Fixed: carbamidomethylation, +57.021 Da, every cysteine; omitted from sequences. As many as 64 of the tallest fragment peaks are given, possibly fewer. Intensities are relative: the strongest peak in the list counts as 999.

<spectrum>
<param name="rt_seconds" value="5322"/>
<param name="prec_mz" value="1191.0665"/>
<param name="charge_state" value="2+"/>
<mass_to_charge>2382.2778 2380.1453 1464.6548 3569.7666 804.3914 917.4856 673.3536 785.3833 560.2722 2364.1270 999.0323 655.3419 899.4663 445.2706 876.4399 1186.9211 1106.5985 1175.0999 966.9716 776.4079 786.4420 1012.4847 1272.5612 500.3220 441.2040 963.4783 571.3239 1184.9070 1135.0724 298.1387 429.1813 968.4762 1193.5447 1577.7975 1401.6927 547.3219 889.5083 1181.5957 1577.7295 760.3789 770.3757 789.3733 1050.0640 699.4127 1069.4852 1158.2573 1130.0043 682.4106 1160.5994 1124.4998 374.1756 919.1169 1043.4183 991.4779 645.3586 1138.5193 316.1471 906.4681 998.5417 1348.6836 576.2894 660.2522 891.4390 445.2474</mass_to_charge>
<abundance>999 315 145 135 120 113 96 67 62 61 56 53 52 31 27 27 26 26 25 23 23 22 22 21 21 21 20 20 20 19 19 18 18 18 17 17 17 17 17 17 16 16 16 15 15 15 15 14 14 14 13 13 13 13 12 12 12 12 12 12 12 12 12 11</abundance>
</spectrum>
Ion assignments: 445.2706 is y4; 876.4399 is y8; 1464.6548 is y13; 1577.7295 is y14; 789.3733 is y14++; 316.1471 is b3; 560.2722 is b5; 673.3536 is b6; 804.3914 is b7; 917.4856 is b8; 298.1387 is b3-H2O; 429.1813 is b4-H2O; 655.3419 is b6-H2O; 899.4663 is b8-H2O; 645.3586 is a6; 445.2474 is internal LSML
Best candidate: DLSMLIMLPNTM[+15.9949]EDNTTGLQK - 90%
Modifications: oxidation on M12
Formula: C99H169N25O36S3
Monoisotopic mass: 2380.1324 Da
Cleavages seen: 7 of 20
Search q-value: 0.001
Measured neutral mass: 2380.118 Da

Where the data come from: Digestion protease: trypsin. The data come from timsTOF Pro.